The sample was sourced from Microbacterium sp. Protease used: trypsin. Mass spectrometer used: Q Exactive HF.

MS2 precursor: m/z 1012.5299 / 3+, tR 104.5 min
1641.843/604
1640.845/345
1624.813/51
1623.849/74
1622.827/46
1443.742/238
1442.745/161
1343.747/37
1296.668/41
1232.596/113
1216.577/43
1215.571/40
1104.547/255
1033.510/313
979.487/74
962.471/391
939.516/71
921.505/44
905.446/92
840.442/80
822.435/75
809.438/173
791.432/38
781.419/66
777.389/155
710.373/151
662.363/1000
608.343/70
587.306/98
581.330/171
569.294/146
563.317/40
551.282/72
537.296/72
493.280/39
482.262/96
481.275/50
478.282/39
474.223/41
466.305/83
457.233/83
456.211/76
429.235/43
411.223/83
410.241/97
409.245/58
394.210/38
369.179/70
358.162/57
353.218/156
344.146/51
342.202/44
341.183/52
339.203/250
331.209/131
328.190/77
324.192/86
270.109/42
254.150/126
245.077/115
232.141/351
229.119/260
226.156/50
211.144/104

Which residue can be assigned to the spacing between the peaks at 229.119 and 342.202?
A gap of 113.083 fits leucine or isoleucine (L/I), residue mass 113.084.

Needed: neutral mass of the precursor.
Subtract 1.00728 from the m/z and multiply the result by 3: 3034.568 Da.

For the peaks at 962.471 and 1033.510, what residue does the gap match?
Observed 71.039, residue mass 71.037, matched to alanine (A).

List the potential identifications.
EVLSSAPGVVLDEVPTPLQAAGQDPSFVGR 0.99

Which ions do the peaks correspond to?
211.144,internal PL
229.119,b2
232.141,y2
245.077,internal DE
254.150,internal PGV
324.192,b3-H2O
328.190,internal VLD
331.209,y3
339.203,internal PLQ
342.202,b3
344.146,internal DEV
353.218,internal PGVV
358.162,internal LDE
409.245,internal PTPL
410.241,internal PLQA
411.223,b4-H2O
429.235,b4
457.233,internal VLDE
466.305,internal PGVVL
478.282,y4
481.275,internal PLQAA
569.294,b6-H2O
581.330,internal PGVVLD
587.306,b6
608.343,internal PTPLQA
662.363,y6
777.389,y7
822.435,b9-H2O
840.442,b9
905.446,y8
921.505,b10-H2O
939.516,b10
962.471,y9
1033.510,y10
1104.547,y11
1215.571,y12-NH3
1216.577,y12-NH3 isotope
1232.596,y12
1296.668,b13
1442.745,y14
1443.742,y14 isotope
1622.827,y16-H2O
1640.845,y16
1641.843,y16 isotope

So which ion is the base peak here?
The ion at m/z 662.363 is y6, corresponding to the last 6 residues (PSFVGR), charge 1+.

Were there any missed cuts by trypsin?
Zero missed sites.

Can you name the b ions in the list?
b2, b3, b4, b6, b9, b10 and b13.

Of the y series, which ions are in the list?
y2, y3, y4, y6, y7, y8, y9, y10, y11, y12, y14 and y16.